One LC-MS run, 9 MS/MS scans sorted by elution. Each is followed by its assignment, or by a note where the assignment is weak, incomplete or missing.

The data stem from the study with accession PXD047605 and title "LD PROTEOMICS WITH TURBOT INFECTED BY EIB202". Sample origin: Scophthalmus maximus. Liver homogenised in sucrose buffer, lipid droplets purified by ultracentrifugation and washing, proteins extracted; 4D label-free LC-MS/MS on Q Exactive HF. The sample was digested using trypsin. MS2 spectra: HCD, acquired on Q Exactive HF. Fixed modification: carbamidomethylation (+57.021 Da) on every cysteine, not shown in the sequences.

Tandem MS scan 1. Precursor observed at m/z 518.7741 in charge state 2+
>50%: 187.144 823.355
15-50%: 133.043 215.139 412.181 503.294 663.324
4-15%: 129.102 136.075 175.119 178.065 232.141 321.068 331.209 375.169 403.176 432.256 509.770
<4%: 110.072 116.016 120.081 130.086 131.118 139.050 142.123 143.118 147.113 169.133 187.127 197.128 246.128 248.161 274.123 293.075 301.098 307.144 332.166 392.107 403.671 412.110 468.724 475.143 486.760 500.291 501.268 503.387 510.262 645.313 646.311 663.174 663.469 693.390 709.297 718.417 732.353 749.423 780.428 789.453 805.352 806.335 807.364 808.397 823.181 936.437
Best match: no confident match
Part of the spectrum fits: TLCCATVGR (2+, m/z 519.25): y1 = 175.119, b2 = 215.139, y2 = 232.141, y3 = 331.209, b3 = 375.169, y4 = 432.256, y5 = 503.294, y6 = 663.324, y7 = 823.355, y8 = 936.437

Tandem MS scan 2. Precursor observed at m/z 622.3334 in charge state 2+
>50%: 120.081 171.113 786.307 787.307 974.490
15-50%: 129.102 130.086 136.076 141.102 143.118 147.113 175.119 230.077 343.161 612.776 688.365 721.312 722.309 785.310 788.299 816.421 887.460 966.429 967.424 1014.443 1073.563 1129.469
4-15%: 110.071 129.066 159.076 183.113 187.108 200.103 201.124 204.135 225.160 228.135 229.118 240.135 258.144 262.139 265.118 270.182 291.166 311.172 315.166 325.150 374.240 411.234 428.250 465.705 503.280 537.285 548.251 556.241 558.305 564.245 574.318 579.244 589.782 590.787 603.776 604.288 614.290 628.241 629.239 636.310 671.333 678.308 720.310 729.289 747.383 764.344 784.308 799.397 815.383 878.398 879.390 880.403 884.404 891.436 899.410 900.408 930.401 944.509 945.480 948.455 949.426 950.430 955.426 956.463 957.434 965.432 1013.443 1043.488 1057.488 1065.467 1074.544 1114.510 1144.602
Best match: VAVSAQNAEQVK, almost certain
Ion assignments: y1-18 = 129.102, y1-17 = 130.086, a2 = 143.118, y1 = 147.113, b2 = 171.113, internal AVS-18 = 240.135, internal AVS = 258.144, b3 = 270.182, y3 = 374.240, b5 = 428.250, y4 = 503.280, y10(2+) = 537.285, y5 = 574.318, y6-17 = 671.333, y6 = 688.365, y7-17 = 799.397, y7 = 816.421, y8 = 887.460, y9 = 974.490, y10 = 1073.563, y11 = 1144.602

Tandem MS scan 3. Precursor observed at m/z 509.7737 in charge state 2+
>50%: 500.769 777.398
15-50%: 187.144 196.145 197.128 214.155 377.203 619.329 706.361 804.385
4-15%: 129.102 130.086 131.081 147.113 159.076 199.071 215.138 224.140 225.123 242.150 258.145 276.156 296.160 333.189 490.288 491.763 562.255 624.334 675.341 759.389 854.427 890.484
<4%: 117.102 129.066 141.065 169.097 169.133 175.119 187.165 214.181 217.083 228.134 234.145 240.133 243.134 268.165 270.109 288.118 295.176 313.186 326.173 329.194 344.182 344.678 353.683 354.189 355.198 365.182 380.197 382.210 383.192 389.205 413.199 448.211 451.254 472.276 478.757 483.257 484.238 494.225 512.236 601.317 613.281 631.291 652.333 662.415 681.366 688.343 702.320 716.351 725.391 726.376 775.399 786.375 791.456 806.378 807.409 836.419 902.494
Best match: QLASELTEK, almost certain
Ion assignments: y1-18 = 129.102, y1-17 = 130.086, internal AS-28 = 131.081, internal AS-18 = 141.065, y1 = 147.113, internal AS = 159.076, internal SE-18 = 199.071, a2 = 214.155, internal SE = 217.083, b2-18 = 224.140, b2-17 = 225.123, b2 = 242.150, internal EL = 243.134, y2-18 = 258.145, internal ASE-18 = 270.109, y2 = 276.156, internal ASE = 288.118, b3-18 = 295.176, b3-17 = 296.160, b3 = 313.186, y6-18(2+) = 344.678, y6(2+) = 353.683, y3 = 377.203, y7-18(2+) = 380.197, b4-18 = 382.210, b4-17 = 383.192, y7(2+) = 389.205, y4-18 = 472.276, y4 = 490.288, parent-18(2+) = 500.769, b5-17 = 512.236, y5-18 = 601.317, y5 = 619.329, b6-18 = 624.334, y6 = 706.361, y7-18 = 759.389, y7 = 777.398, b8-18 = 854.427, y8 = 890.484
Probably co-isolated: TLELNDGTR (2+, m/z 509.76): y1 = 175.119, b2 = 215.138, y3 = 333.189, b3 = 344.182, y4 = 448.211, y5 = 562.255, y6 = 675.341, y7 = 804.385

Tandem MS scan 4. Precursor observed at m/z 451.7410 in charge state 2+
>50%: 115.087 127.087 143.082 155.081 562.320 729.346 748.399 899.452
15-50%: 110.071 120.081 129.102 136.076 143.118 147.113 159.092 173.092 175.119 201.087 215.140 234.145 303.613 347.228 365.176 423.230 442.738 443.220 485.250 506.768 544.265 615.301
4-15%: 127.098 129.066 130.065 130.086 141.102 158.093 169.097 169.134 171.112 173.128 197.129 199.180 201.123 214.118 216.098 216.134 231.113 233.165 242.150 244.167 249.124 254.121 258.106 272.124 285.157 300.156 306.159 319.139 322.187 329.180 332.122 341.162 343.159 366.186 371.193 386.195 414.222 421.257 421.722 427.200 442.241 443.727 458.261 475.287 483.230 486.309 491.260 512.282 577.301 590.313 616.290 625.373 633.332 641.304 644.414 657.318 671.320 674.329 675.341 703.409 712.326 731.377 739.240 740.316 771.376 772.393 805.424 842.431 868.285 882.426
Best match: GPWSQLSK, almost certain
Ion assignments: a2 = 127.087, y1-18 = 129.102, y1-17 = 130.086, y1 = 147.113, b2 = 155.081, immonium W = 159.092, y2-18 = 216.134, y2 = 234.145, internal SQL = 329.180, b3 = 341.162, y3 = 347.228, y6-17(2+) = 366.186, y7-18(2+) = 414.222, y7(2+) = 423.230, parent-18(2+) = 442.738, y4-17 = 458.261, y4 = 475.287, y5 = 562.320, y6-17 = 731.377, y6 = 748.399
Probably co-isolated: AAAEIGINATHMR (3+, m/z 452.23): b2 = 143.082, y1 = 175.119, b3 = 214.118, y2 = 306.159, b4 = 343.159, y3 = 443.220, y4 = 544.265, y5 = 615.301, y6 = 729.346, y7 = 842.431, y8 = 899.452

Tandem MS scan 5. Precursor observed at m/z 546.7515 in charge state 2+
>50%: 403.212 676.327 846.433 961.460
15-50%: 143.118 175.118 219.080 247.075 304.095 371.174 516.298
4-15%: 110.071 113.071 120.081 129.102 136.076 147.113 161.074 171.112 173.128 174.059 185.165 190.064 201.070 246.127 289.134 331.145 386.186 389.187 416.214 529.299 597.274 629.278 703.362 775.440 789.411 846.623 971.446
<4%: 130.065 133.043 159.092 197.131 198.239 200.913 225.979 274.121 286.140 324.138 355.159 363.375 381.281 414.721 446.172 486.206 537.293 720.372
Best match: MDGLCIPMR, almost certain
Ion assignments: immonium C(cam) = 133.043, internal GL-28 = 143.118, internal GL = 171.112, y1 = 175.118, a2 = 219.080, internal LC-28 = 246.127, b2 = 247.075, internal LC = 274.121, internal DGL = 286.140, y2-17 = 289.134, b3 = 304.095, internal GLC = 331.145, internal CIP = 371.174, y3-17 = 386.186, y3 = 403.212, internal DGLC = 446.172, y4 = 516.298, y5 = 676.327, y6 = 789.411, y7 = 846.433, y8 = 961.460

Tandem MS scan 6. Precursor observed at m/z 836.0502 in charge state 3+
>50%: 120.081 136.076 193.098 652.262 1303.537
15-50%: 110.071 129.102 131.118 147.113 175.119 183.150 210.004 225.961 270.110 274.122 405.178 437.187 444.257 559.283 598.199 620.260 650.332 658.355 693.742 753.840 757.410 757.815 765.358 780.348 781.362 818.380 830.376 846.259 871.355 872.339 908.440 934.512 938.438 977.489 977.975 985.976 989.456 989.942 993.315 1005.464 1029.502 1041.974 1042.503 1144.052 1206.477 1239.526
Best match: unknown

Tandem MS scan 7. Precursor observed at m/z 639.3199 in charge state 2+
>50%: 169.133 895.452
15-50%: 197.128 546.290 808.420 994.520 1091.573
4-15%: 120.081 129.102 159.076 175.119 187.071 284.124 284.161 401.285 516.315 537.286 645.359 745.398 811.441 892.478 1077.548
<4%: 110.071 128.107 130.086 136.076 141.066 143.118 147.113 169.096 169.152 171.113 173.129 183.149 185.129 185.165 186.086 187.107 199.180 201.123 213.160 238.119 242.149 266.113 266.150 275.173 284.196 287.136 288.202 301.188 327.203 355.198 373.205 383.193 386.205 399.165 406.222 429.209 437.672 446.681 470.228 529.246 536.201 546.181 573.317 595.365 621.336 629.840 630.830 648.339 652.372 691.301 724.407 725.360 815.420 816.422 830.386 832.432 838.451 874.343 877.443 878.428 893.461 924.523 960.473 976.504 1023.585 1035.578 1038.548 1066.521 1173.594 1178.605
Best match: DAPVSYEDLLR, almost certain
Ion assignments: immonium Y = 136.076, a2 = 159.076, internal AP = 169.096, internal PV-28 = 169.133, y1 = 175.119, b2 = 187.071, internal VS = 187.107, internal PV = 197.128, b3-18 = 266.113, internal PVS-18 = 266.150, b3 = 284.124, internal PVS = 284.161, y2 = 288.202, a4 = 355.198, b4 = 383.193, y3 = 401.285, b5 = 470.228, y4 = 516.315, y9-18(2+) = 537.286, y9(2+) = 546.290, y5 = 645.359, y6 = 808.420, y7-18 = 877.443, y7-17 = 878.428, y7 = 895.452, y8-18 = 976.504, y8 = 994.520, y9 = 1091.573

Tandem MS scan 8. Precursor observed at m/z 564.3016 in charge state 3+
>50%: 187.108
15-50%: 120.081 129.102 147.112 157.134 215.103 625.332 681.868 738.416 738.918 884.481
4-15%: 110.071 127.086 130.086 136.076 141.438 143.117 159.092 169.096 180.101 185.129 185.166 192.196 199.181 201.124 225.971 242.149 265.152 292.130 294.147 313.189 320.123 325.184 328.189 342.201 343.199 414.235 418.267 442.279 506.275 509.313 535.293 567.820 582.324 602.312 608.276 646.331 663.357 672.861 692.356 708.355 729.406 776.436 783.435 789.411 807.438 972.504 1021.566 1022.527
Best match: AIQTLQMELQQIM[Oxidation]K, almost certain
Ion assignments: y1-18 = 129.102, y1-17 = 130.086, y1 = 147.112, a2 = 157.134, b2 = 185.129, y2 = 294.147, b3 = 313.189, b4 = 414.235, b5-18 = 509.313, y4 = 535.293, y5-17 = 646.331, y5 = 663.357, y6 = 776.436
Probably co-isolated: DVLLDIHTHLDLSAK (3+, m/z 563.98): b2 = 215.103, b3 = 328.189, y4 = 418.267, y7 = 783.435, y8 = 884.481

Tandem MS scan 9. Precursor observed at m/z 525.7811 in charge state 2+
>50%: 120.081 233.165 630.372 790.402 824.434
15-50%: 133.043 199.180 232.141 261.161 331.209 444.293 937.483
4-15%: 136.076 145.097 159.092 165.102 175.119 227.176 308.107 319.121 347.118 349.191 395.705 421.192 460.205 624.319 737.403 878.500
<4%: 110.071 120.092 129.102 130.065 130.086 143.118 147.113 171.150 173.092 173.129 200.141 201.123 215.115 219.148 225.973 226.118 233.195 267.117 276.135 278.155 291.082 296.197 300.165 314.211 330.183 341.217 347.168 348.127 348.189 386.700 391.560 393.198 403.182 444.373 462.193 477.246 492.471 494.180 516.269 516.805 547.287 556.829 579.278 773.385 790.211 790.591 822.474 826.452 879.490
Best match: LFCWIVGR, almost certain
Ion assignments: immonium F = 120.081, immonium C(cam) = 133.043, immonium W = 159.092, y1 = 175.119, y2-17 = 215.115, y2 = 232.141, a2 = 233.165, b2 = 261.161, internal FC = 308.107, internal CW-28 = 319.121, y3 = 331.209, internal CW = 347.118, a3 = 393.198, y6(2+) = 395.705, b3-18 = 403.182, b3 = 421.192, y4 = 444.293, internal CWI = 460.205, y5 = 630.372, y6 = 790.402
Probably co-isolated: IISLFQAMK (2+, m/z 525.81): y1 = 147.113, b2 = 227.176, y2 = 278.155, y3 = 349.191, y4 = 477.246, y5 = 624.319, y6 = 737.403, y7 = 824.434